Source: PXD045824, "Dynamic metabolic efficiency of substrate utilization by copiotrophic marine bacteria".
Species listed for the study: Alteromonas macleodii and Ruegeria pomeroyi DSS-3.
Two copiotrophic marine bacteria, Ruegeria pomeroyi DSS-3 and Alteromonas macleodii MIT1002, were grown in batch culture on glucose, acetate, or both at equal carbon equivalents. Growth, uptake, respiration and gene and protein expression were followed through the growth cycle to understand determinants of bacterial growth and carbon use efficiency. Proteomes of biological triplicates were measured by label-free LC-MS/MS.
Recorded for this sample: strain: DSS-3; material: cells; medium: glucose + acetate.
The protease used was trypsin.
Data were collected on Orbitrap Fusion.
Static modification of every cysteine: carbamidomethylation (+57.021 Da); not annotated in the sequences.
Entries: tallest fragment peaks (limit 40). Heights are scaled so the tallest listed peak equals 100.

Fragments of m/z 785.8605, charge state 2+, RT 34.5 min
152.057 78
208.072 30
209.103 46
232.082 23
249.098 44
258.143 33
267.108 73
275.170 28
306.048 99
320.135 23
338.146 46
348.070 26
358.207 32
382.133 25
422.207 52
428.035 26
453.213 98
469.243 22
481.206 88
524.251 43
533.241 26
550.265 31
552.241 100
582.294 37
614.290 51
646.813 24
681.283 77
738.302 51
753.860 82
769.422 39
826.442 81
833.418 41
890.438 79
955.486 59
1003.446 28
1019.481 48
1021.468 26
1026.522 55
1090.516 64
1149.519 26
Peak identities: y2 275.170; y3 422.207; y4 550.265; y7 833.418; y8 890.438; y9 1019.481; y10 1090.516; y11^2 614.290; b4 481.206; b5 552.241; b6 681.283; b7 738.302; b10 1021.468; b11 1149.519; y2-17 258.143; y3-64 358.207; y4-17 533.241; y7-64 769.422; y8-64 826.442; y9-64 955.486; y10-64 1026.522; y11-64^2 582.294; b10-18 1003.446; prec-64^2 753.860; internal-HA 209.103; internal-EH-18 249.098; internal-EH 267.108; internal-EHA-18 320.135; internal-EHA 338.146; internal-DEH 382.133
Possible sequences:
* VDEHAEGPSVQM(+15.99)QK 0.99
Modifications: oxidation on M12
Formula: C64H103N19O25S
Calculated monoisotopic mass: 1569.7093 Da
Source protein: Small ribosomal subunit protein bS6 (rpsF, Q5LR50)
Residues: 93-106
Protein's organism: Ruegeria pomeroyi
Measured neutral mass: 1569.706 Da